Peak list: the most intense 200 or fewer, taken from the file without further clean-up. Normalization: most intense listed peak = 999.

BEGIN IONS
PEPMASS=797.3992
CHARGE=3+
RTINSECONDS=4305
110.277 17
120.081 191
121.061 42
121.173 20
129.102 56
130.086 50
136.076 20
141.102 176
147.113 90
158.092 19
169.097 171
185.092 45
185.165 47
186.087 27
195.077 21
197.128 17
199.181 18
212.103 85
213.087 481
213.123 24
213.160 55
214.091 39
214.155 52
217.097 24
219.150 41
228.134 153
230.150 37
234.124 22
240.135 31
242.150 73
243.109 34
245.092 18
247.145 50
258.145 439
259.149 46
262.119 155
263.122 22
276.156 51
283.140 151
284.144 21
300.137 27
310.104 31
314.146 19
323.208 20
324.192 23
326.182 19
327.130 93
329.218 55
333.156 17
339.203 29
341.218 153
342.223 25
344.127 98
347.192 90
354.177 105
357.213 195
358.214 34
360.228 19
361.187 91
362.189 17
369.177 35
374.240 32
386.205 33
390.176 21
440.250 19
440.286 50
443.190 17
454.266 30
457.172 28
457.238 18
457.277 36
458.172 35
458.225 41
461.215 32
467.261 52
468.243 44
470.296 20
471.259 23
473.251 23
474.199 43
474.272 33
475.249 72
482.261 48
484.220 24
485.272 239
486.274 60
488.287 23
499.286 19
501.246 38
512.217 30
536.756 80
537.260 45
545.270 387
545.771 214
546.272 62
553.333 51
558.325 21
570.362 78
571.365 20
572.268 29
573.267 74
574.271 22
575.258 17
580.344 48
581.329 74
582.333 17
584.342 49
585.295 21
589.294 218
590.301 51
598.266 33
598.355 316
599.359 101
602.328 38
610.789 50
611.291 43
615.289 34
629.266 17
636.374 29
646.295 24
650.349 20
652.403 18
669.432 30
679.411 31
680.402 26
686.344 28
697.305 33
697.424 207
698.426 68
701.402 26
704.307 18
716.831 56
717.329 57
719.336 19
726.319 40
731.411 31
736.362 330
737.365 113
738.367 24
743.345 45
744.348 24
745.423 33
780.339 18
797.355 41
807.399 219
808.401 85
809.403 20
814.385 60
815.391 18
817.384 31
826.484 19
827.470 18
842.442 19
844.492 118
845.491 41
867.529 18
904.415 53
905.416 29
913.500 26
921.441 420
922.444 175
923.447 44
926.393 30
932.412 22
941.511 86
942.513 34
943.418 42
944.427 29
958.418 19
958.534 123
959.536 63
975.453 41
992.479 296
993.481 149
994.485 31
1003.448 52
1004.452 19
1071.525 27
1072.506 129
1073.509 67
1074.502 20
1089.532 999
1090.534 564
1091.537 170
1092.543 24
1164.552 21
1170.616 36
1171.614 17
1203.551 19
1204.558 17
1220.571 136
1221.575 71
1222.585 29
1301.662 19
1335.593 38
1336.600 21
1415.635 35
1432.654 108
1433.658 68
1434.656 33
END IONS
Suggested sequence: SGIVQIVFNPDMPANAFNQAEK 99%
Modifications: none
Theoretical neutral mass: 2389.1736 Da
Precursor mass error: +0.9 ppm
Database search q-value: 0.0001
From protein: Aspartate--tRNA(Asp/Asn) ligase (aspS, A0A857DHC8)
Residues: 44-65
Organism: Dehalobacter restrictus
Peaks accounted for: 1089.532: y10, 1090.534: y10 M+1, 213.087: internal PD, 258.145: b3, 921.441: y8, 545.270: y10 2+, 736.362: y6, 598.355: b6, 992.479: y9, 485.272: b5, 807.399: y7, 589.294: y5, 545.771: y10 2+ M+1, 697.424: b7, 357.213: b4, 120.081: imm F, 141.102: internal PA-CO, 922.444: y8 M+1, 169.097: internal PA, 1091.537: y10 M+2, 262.119: internal FN, 228.134: internal VQ, 341.218: internal IVQ, 283.140: internal PAN, 993.481: y9 M+1, 1220.571: y11, 1072.506: y10-NH3, 958.534: b9, 844.492: b8, 737.365: y6 M+1, 1432.654: y13, 354.177: internal PANA, 599.359: b6 M+1, 344.127: internal PDM, 327.130: internal NPD, 361.187: internal VFN, 147.113: y1, 347.192: y3, 941.511: b9-NH3, 808.401: y7 M+1, 212.103: internal NP, 536.756: y10-NH3 2+, 570.362: a6, 581.329: b6-NH3, 242.150: internal QI, 475.249: y4, 1221.575: y11 M+1, 1433.658: y13 M+1, 698.426: b7 M+1, 1073.509: y10-NH3 M+1, 959.536: b9 M+1, 546.272: y10 2+ M+2, 486.274: b5 M+1, 717.329: y13 2+ M+1, 129.102: y1-H2O, 716.831: y13 2+, 329.218: a4, 213.160: internal IV, 904.415: y8-NH3, 467.261: b5-H2O, 214.155: internal QI-CO, 590.301: y5 M+1, 276.156: y2, 130.086: y1-NH3, 440.286: internal VQIV, 610.789: y11 2+, 247.145: internal VF, 580.344: b6-H2O, 185.165: internal IV-CO, 259.149: b3 M+1, 537.260: y10-NH3 2+ M+1, 185.092: internal PD-CO, 468.243: b5-NH3, 923.447: y8 M+2, 474.199: internal FNPD, 611.291: y11 2+ M+1, 845.491: b8 M+1, 219.150: internal VF-CO, 975.453: y9-NH3, 458.225: y4-NH3, 214.091: internal PD M+1, 501.246: internal PANAF, 1335.593: y12, 230.150: a3, 1170.616: b11, 457.277: a5, 1415.635: y13-NH3, 458.172: internal NPDM, 615.289: internal PANAFN, 942.513: b9-NH3 M+1, 358.214: b4 M+1, 243.109: internal NQ, 1434.656: y13 M+2, 474.272: internal IVFN, 461.215: internal AFNQ, 679.411: b7-H2O, 994.485: y9 M+2, 240.135: b3-H2O, 512.217: internal PDMPA, 669.432: a7, 1222.585: y11 M+2, 339.203: b4-H2O, 572.268: y5-NH3, 905.416: y8-NH3 M+1, 300.137: internal MPA, 186.087: internal AN, 1071.525: y10-H2O, 680.402: b7-NH3, 342.223: internal IVQ M+1, 1092.543: y10 M+3, 738.367: y6 M+2, 488.287: internal QIVF, 263.122: internal FN M+1, 234.124: internal FN-CO, 390.176: internal FNQ, 284.144: internal PAN M+1, 1336.600: y12 M+1, 571.365: a6 M+1, 809.403: y7 M+2, 1203.551: y11-NH3, 158.092: internal AN-CO, 719.336: y6-NH3, 1301.662: b12, 360.228: internal IVF, 826.484: b8-H2O, 314.146: internal NQA, 827.470: b8-NH3, 457.238: y4-H2O, 443.190: internal NQAE, 582.333: b6-NH3 M+1, 362.189: internal VFN M+1, 1171.614: b11 M+1, 1204.558: y11-NH3 M+1, 333.156: internal NAF

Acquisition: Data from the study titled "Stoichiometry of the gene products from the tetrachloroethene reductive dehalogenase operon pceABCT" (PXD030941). The sample under study is from Dehalobacter restrictus. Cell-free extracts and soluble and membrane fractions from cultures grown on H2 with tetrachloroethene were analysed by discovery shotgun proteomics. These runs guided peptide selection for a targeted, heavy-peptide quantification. The sample was digested using trypsin. The spectra come from Orbitrap Exploris 480, and fragmentation was by HCD.